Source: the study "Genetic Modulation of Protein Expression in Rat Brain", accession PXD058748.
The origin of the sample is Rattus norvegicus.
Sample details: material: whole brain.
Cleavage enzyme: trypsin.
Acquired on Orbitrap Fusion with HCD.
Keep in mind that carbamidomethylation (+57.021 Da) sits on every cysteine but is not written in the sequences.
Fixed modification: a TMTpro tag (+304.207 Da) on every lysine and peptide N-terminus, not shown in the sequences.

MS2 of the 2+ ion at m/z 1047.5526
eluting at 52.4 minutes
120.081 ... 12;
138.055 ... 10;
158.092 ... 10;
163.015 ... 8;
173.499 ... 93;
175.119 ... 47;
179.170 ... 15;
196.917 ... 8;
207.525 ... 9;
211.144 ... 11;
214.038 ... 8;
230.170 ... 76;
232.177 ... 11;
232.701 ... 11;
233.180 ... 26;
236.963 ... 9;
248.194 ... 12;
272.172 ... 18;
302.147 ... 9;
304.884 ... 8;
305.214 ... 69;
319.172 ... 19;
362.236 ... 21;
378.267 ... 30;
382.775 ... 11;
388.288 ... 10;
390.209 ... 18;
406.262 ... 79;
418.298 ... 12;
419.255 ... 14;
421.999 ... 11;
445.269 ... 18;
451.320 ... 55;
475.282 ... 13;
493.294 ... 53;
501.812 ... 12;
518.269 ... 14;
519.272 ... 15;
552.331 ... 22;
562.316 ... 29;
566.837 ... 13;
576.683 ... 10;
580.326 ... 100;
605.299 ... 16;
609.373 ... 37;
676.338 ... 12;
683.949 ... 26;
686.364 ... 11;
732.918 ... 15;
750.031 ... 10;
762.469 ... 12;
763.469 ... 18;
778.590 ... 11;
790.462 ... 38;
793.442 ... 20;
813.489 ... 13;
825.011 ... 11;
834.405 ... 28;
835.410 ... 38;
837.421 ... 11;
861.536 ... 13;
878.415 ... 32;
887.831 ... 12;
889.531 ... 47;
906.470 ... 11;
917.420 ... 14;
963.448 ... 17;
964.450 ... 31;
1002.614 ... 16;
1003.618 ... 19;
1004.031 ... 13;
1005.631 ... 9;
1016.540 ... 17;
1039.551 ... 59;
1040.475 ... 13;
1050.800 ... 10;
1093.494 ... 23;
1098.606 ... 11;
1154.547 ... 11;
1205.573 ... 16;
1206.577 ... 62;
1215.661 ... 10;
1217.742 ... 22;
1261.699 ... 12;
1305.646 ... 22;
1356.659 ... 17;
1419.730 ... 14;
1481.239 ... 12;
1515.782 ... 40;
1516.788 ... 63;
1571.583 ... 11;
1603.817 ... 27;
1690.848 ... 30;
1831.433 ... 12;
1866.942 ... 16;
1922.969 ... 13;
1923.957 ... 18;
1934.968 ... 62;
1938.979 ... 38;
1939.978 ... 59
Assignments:
175.119 → y(1)+ +R
319.172 → y(3)+ +GS
390.209 → y(4)+ +A
518.269 → y(5)+ +Q
605.299 → y(6)+ +S
676.338 → y(7)+ +A
834.405 → y(9)+ +AS
963.448 → y(10)+ +E
1205.573 → y(12)+ +LE
406.262 → b(1)+ +T
493.294 → b(2)+ +S
580.326 → b(3)+ +S
790.462 → b(5)+ +PL
889.531 → b(6)+ +V
1002.614 → b(7)+ +L
158.092 → y(1)-NH3+
302.147 → y(3)-NH3+
475.282 → b(2)-H2O+
562.316 → b(3)-H2O+
378.267 → a(1)+
552.331 → a(3)+
762.469 → a(5)+
861.536 → a(6)+
305.214 → tag ion
1003.618 → b(7)+ iso1
Putative peptide: TSSPLVLEEASASQAGSR - very high
Modifications: only the fixed ones
Monoisotopic mass: 2093.0925 Da
Share of listed intensity explained: 32%
Bond coverage: 14 of 17